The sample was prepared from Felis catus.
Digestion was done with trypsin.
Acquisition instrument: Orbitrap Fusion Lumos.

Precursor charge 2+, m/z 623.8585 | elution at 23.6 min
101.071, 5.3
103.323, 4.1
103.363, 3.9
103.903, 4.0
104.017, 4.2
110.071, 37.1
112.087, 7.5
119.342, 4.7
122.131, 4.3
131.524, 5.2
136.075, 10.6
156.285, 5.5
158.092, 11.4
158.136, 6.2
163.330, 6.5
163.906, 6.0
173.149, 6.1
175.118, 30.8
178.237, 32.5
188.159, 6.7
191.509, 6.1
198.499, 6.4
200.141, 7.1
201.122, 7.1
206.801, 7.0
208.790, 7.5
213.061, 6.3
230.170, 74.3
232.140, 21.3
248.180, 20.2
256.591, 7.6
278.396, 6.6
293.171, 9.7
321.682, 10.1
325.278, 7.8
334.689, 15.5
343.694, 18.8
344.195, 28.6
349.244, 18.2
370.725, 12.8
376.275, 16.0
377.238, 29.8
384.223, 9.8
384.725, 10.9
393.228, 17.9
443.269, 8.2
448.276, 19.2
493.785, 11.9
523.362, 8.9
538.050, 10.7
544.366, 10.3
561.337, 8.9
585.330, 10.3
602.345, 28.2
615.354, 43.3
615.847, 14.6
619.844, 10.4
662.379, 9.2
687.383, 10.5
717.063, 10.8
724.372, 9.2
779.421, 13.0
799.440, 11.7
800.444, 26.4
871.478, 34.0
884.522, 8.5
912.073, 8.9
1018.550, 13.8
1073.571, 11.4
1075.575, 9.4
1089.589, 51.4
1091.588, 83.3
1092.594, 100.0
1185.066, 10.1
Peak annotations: {"175.118": "y1 +R", "561.337": "y5", "662.379": "y6 +T", "799.440": "y7 +H", "377.238": "b1 +[TMT6plex]-F", "448.276": "b2 +A", "585.330": "b3 +H", "343.694": "b4^2+ +T", "393.228": "b5^2+ +V", "884.522": "b6 +V", "158.092": "y1-NH3", "334.689": "b4-H2O^2+", "384.223": "b5-H2O^2+", "349.244": "a1", "110.071": "immonium H", "112.087": "immonium R-NH3", "230.170": "whole tag"}
Hits:
1) [TMT6plex]-FAHTVVTSR (0.99)
Calculated monoisotopic mass: 1245.7033 Da | Cleavages seen: 7 of 8 | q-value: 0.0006 | Residues the ladder does not order: T7-S8